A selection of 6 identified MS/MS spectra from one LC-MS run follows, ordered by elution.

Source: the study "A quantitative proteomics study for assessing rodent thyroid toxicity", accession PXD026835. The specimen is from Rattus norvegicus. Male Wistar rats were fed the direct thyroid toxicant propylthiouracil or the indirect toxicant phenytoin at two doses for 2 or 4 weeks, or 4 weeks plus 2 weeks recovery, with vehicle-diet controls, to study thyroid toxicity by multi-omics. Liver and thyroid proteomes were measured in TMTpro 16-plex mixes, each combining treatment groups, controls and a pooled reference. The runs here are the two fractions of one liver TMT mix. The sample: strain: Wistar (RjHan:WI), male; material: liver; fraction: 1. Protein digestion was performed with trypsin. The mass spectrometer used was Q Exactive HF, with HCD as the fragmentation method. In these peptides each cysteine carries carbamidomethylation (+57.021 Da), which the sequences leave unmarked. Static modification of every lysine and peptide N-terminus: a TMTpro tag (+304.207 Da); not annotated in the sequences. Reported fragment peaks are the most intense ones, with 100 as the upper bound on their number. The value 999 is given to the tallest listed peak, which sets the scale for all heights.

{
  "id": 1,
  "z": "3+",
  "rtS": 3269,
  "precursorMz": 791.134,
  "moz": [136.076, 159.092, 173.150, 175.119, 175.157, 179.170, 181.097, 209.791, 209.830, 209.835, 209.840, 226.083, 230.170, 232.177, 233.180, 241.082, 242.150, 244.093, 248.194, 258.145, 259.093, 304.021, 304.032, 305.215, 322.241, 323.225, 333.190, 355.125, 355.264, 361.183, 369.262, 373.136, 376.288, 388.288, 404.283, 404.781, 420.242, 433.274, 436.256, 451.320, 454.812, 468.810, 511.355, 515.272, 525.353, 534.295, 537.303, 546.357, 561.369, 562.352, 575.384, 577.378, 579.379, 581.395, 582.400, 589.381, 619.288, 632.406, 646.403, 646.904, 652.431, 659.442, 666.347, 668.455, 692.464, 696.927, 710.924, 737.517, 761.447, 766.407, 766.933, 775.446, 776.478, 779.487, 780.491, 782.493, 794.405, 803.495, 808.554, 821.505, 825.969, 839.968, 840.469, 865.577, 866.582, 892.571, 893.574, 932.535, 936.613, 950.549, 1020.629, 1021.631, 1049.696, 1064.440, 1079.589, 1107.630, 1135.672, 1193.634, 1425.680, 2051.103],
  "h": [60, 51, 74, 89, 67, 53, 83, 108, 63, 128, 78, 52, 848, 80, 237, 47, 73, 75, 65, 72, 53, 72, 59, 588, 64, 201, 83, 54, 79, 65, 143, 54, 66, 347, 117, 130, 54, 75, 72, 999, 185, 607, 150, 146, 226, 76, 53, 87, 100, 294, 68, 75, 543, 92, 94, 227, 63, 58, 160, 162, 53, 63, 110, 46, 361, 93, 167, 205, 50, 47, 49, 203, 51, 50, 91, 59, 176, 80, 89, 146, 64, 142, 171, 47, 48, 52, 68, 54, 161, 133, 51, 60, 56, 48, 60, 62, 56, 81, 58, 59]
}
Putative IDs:
  KAQLQNEEELQK picked at isotope +1 - near certain, 99%
Modified residues: only the fixed ones | Chemical formula: C85[13C]21H179N21[15N]6O32 | Intensity explained: 52%
Fragment ions: 226.083 [int. NE-18], 241.082 [int. EE-18], 242.150 [int. QL], 244.093 [int. NE], 259.093 [int. EE], 305.215 [whole tag], 355.125 [int. NEE-18], 369.262 [b1^2+], 373.136 [int. NEE], 404.781 [b2^2+], 451.320 [y1], 468.810 [b3^2+], 525.353 [b4^2+], 561.369 [y2-18], 562.352 [y2-17], 579.379 [y2], 589.381 [b5^2+], 646.403 [b6^2+], 646.904 [b6^2+ M+1], 692.464 [y3], 710.924 [b7^2+], 737.517 [b1], 766.933 [b8-17^2+], 775.446 [b8^2+], 803.495 [y4-18], 808.554 [b2], 821.505 [y4], 839.968 [b9^2+], 840.469 [b9^2+ M+1], 932.535 [y5-18], 936.613 [b3], 950.549 [y5], 1049.696 [b4], 1079.589 [y6], 1193.634 [y7]

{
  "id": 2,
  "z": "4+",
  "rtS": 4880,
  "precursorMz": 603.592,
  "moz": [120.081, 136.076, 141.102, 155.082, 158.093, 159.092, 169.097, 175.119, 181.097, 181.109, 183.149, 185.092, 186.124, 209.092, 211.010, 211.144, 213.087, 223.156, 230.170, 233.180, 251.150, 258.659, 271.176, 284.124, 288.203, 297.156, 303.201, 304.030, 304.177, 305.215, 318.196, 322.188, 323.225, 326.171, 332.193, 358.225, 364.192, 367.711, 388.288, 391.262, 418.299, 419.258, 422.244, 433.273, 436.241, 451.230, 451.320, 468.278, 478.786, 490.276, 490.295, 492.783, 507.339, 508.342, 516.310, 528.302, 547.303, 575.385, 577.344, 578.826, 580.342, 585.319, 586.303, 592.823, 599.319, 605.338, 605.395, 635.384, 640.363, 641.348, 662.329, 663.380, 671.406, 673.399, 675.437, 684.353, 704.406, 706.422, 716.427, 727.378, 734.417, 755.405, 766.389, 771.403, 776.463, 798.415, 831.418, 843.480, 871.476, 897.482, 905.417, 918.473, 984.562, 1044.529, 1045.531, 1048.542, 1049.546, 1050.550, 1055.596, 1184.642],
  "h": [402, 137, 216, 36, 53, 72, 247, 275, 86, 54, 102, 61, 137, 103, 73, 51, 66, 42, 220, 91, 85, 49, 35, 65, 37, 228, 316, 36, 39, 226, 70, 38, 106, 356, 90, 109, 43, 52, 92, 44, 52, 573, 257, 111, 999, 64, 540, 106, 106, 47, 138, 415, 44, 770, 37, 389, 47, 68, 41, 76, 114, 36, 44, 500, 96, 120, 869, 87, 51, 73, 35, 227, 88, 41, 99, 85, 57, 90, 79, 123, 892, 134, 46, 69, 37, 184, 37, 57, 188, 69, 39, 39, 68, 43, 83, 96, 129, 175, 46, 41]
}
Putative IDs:
  NPFAHLAEPLDPAQPGK picked at isotope +1 - near certain, 99%
Modified residues: only the fixed ones | Chemical formula: C98[13C]14H174N24[15N]4O30 | Intensity explained: 66% | Protein match: Cytoplasmic aconitate hydratase (Aco1, Q63270)
Fragment ions: 120.081 [Imm-F], 141.102 [int. PA-28], 155.082 [int. PG], 169.097 [int. PA], 183.149 [int. PL-28], 185.092 [int. DP-28], 211.144 [int. PL], 213.087 [int. DP], 223.156 [int. HL-28], 251.150 [int. HL], 284.124 [int. DPA], 297.156 [int. PAQ], 303.201 [y3^2+], 305.215 [whole tag], 322.188 [int. AHL], 326.171 [int. PLD], 391.262 [a1], 419.258 [b1], 436.241 [b5^2+], 451.230 [int. HLAE], 451.320 [y1], 492.783 [b6^2+], 508.342 [y2], 516.310 [b2], 528.302 [b7^2+], 592.823 [b8^2+], 605.338 [y9-17^2+], 605.395 [y3], 635.384 [a3], 641.348 [b9^2+], 663.380 [b3], 706.422 [a4], 716.427 [y4-17], 734.417 [b4], 755.405 [b11^2+], 843.480 [a5], 871.476 [b5], 984.562 [b6], 1055.596 [b7], 1184.642 [b8]

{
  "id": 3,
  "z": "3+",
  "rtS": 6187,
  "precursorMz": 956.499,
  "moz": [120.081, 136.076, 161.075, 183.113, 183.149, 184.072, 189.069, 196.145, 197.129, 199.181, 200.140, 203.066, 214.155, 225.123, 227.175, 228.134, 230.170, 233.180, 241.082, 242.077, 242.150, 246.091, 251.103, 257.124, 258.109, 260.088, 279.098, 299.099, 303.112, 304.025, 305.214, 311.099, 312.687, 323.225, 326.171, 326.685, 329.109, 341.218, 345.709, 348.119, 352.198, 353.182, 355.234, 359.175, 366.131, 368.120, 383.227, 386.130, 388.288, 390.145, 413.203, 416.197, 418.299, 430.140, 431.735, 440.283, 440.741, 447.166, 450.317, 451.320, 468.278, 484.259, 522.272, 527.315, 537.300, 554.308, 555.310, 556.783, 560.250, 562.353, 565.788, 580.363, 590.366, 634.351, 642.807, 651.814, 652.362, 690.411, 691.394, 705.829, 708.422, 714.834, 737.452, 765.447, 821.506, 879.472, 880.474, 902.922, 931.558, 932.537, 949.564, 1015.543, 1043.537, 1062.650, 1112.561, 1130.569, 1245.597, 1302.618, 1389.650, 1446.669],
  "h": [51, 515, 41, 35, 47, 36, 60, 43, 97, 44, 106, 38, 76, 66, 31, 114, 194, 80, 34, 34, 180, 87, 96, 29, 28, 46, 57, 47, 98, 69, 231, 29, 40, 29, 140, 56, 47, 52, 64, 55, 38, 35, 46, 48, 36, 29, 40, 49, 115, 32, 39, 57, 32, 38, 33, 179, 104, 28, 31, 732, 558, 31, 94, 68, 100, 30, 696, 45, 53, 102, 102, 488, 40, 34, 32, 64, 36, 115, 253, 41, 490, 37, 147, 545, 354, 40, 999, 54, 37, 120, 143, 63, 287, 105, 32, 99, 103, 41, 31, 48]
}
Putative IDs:
  YSPIDYSDGSGMNLLQIQEK picked at isotope +1 - near certain, 99%
Modified residues: only the fixed ones | Chemical formula: C114[13C]14H202N26[15N]4O41S | Intensity explained: 81% | Protein match: Xylulose kinase (Xylb, Q3MIF4)
Fragment ions: 136.076 [Imm-Y], 161.075 [int. GM-28], 189.069 [int. GM], 199.181 [int. LL-28], 200.140 [int. NL-28], 203.066 [int. SD], 214.155 [int. LQ-28], 227.175 [int. LL], 228.134 [int. NL], 242.077 [int. SDG-18], 242.150 [int. LQ], 246.091 [int. MN], 251.103 [int. YS], 258.109 [int. QE], 260.088 [int. SDG], 279.098 [int. DY], 303.112 [int. GMN], 305.214 [whole tag], 326.171 [int. PID], 341.218 [int. NLL], 345.709 [y3-18^2+], 348.119 [int. DYS-18], 355.234 [int. LLQ], 359.175 [int. MNL], 366.131 [int. DYS], 390.145 [int. SGMN], 413.203 [int. SPID], 416.197 [int. GMNL], 440.283 [a1], 451.320 [y1], 468.278 [b1], 527.315 [a2], 537.300 [b2-18], 555.310 [b2], 562.353 [y2-18], 580.363 [y2], 634.351 [b3-18], 652.362 [b3], 690.411 [y3-18], 691.394 [y3-17], 708.422 [y3], 737.452 [a4], 765.447 [b4], 821.506 [y4], 880.474 [b5], 931.558 [y5-18], 932.537 [y5-17], 949.564 [y5], 1015.543 [a6], 1043.537 [b6], 1062.650 [y6], 1112.561 [b7-18], 1130.569 [b7], 1245.597 [b8], 1302.618 [b9], 1389.650 [b10], 1446.669 [b11]

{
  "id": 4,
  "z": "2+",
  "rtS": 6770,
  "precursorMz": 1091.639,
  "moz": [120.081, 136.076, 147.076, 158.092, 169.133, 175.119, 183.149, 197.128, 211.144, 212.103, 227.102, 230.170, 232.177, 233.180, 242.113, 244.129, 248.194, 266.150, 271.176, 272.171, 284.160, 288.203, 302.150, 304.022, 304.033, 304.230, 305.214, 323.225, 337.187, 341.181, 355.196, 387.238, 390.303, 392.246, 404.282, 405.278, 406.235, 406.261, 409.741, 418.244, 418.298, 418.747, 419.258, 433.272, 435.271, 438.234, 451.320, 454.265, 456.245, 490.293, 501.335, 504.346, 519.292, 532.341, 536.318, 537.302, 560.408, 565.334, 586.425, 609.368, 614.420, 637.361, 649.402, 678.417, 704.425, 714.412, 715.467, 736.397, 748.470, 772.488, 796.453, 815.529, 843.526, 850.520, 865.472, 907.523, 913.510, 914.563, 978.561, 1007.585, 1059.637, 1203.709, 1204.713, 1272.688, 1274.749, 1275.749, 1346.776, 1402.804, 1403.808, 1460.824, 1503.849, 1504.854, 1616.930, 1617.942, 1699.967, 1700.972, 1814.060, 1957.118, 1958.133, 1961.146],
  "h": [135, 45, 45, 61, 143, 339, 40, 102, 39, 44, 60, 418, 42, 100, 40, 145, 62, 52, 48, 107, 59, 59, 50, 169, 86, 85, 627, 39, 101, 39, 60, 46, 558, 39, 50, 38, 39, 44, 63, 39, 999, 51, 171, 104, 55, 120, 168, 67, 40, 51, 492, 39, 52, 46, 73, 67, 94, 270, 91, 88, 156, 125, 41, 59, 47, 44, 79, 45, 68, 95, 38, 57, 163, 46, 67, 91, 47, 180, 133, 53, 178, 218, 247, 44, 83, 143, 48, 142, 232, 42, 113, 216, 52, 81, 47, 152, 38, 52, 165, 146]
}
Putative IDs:
  LM[Oxidation]ITGAAPVSATVLTFLR picked at isotope +1 - near certain, 99%
Modified residues: oxidation on M2 | Chemical formula: C93[13C]7H170N22[15N]2O27S | Intensity explained: 59% | Protein match: Long-chain-fatty-acid--CoA ligase 1 (Acsl1, P18163)
Fragment ions: 120.081 [Imm-F], 158.092 [y1-17], 175.119 [y1], 266.150 [int. PVS-18], 271.176 [y2-17], 284.160 [int. PVS], 288.203 [y2], 305.214 [whole tag], 355.196 [int. APVS], 390.303 [a1], 418.244 [y3-17], 418.298 [b1], 435.271 [y3], 456.245 [int. PVSAT], 501.335 [b2-64], 519.292 [y4-17], 536.318 [y4], 565.334 [b2], 614.420 [b3-64], 649.402 [y5], 678.417 [b3], 715.467 [b4-64], 748.470 [y6], 772.488 [b5-64], 843.526 [b6-64], 907.523 [b6], 914.563 [b7-64], 978.561 [b7], 1007.585 [y9], 1203.709 [y11], 1204.713 [y11 M+1], 1274.749 [y12], 1275.749 [y12 M+1], 1402.804 [y14], 1403.808 [y14 M+1], 1503.849 [y15], 1504.854 [y15 M+1], 1616.930 [y16], 1617.942 [y16 M+1], 1699.967 [y17-64], 1700.972 [y17-64 M+1]

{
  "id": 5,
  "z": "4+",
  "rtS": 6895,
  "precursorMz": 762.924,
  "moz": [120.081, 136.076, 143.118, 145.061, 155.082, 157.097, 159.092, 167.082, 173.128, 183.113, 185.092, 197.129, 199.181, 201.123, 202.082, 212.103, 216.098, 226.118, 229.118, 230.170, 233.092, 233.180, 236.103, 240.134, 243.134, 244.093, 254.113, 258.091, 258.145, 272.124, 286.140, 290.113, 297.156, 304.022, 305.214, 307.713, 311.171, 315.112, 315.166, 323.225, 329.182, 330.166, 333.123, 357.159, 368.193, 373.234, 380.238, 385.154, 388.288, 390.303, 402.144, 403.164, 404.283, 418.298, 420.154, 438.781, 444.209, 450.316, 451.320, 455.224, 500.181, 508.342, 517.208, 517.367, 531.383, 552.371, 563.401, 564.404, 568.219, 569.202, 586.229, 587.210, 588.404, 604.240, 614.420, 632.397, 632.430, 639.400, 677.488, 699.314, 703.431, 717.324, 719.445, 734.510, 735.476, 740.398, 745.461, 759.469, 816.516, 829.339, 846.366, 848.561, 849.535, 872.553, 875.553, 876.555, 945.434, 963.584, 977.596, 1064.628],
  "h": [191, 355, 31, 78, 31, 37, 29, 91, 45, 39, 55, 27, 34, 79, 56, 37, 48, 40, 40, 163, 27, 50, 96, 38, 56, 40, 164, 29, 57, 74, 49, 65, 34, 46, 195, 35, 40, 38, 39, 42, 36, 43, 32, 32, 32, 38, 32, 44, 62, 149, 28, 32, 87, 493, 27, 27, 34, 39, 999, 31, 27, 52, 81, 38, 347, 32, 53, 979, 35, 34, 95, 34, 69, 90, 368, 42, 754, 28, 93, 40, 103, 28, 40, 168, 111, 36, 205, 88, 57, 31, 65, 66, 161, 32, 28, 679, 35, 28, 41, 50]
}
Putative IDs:
  IITMLPSSMNSIEVYSGAN[Deamidated]GILK picked at isotope +1 - very likely, 90%
Modified residues: deamidation on N19 | Chemical formula: C123[13C]14H229N27[15N]4O41S2 | Intensity explained: 72% | Protein match: 3-hydroxyisobutyrate dehydrogenase, mitochondrial (Hibadh, P29266)
Fragment ions: 136.076 [Imm-Y], 145.061 [int. SG], 157.097 [int. PS-28], 167.082 [int. PS-18], 173.128 [int. SI-28], 183.113 [int. SI-18], 185.092 [int. PS], 201.123 [int. SI], 202.082 [int. NS], 216.098 [int. SGA], 229.118 [int. EV], 243.134 [int. IE], 244.093 [int. GAN[Deamidated]], 254.113 [int. PSS-18], 272.124 [int. PSS], 286.140 [int. N[Deamidated]GI], 297.156 [int. NSI-18], 305.214 [whole tag], 315.112 [int. SMN-18], 315.166 [int. NSI], 330.166 [int. SIE], 333.123 [int. SMN], 390.303 [a1], 403.164 [int. PSSM], 418.298 [b1], 420.154 [int. SSMN], 444.209 [int. NSIE], 451.320 [y1], 517.208 [int. PSSMN], 531.383 [b2], 564.404 [y2], 604.240 [int. PSSMNS], 614.420 [b3-18], 632.430 [b3], 677.488 [y3], 734.510 [y4], 745.461 [b4-18], 848.561 [a5], 849.535 [y5], 876.555 [b5], 977.596 [y7], 1064.628 [y8]

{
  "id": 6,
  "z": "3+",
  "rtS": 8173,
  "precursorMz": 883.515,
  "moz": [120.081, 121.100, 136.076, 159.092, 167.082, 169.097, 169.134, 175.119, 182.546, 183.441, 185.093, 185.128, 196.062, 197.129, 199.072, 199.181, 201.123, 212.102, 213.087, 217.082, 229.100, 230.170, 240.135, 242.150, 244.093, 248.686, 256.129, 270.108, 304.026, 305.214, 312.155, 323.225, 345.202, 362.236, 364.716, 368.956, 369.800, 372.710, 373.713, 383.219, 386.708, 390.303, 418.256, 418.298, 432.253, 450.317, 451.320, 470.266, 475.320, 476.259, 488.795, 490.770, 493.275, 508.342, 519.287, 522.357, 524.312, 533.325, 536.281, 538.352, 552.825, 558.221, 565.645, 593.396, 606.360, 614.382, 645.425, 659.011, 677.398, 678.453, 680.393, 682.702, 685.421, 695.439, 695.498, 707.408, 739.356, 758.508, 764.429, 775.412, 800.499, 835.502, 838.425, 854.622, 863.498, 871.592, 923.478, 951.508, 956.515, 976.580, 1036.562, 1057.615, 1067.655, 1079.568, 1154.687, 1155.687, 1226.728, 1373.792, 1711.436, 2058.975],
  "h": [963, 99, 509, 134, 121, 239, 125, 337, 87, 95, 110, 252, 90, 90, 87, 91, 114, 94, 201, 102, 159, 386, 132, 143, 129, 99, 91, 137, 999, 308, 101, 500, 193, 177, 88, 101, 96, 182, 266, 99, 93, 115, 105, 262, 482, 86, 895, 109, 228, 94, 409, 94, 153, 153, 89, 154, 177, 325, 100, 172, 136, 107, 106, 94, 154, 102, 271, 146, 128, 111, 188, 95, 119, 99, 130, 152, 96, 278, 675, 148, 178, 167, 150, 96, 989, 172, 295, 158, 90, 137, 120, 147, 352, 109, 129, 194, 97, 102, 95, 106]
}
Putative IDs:
  GMLTGVIAGAVFASPAVGSILAAIR picked at isotope +2 - very likely, 90%
Modified residues: only the fixed ones | Chemical formula: C114[13C]7H205N29[15N]2O32S | Intensity explained: 27% | Protein match: Triokinase/FMN cyclase (Tkfc, Q4KLZ6)
Fragment ions: 120.081 [Imm-F], 175.119 [y1], 242.150 [int. IAG], 256.129 [int. ASP], 305.214 [whole tag], 362.236 [b1], 493.275 [b2], 606.360 [b3], 707.408 [b4], 764.429 [b5], 800.499 [y8], 835.502 [a6], 863.498 [b6], 976.580 [b7], 1067.655 [y11], 1154.687 [y12], 1155.687 [y12 M+1]